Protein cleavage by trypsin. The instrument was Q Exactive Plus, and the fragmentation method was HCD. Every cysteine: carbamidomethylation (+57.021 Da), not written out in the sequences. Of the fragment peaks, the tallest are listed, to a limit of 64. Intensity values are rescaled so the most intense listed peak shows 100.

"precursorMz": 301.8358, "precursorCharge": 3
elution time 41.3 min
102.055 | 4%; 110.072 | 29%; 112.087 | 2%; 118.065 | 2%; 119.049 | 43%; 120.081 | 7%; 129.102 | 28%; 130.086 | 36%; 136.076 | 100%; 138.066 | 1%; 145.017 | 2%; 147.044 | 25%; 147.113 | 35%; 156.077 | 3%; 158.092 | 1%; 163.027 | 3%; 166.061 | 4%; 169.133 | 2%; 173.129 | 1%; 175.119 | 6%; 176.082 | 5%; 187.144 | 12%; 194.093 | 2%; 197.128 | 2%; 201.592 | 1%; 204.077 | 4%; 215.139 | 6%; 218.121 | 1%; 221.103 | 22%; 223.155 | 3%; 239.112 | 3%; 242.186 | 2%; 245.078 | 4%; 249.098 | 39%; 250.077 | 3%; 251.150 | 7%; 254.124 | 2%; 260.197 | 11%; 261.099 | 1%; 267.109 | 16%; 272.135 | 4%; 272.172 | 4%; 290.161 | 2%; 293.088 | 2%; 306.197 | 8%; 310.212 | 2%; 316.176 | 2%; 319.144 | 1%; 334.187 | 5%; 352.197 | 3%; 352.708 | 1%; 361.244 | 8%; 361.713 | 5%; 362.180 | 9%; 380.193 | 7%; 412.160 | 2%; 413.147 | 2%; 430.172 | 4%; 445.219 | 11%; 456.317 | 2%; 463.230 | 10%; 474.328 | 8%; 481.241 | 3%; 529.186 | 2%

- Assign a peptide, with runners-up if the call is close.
  YEHLTIK
P(correct): 99%

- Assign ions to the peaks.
  imm. E: 102.055
imm. H: 110.072
y(1)-H2O: 129.102
y(1)-NH3: 130.086
imm. Y: 136.076
y(1): 147.113
internal-LT-CO: 187.144
internal-LT-H2O: 197.128
internal-LT: 215.139
internal-HL-CO: 223.155
internal-EH-CO: 239.112
y(2)-H2O: 242.186
internal-EH-H2O: 249.098
internal-HL: 251.150
y(2): 260.197
internal-EH: 267.109
b(4)++: 272.135
y(5)++: 306.197
internal-HLT-H2O: 334.187
internal-HLT: 352.197
y(3): 361.244
y(6)-H2O++: 361.713
internal-EHL-H2O: 362.180
internal-EHL: 380.193
b(3)-H2O: 412.160
b(3): 430.172
y(4)-H2O: 456.317
y(4): 474.328
internal-EHLT: 481.241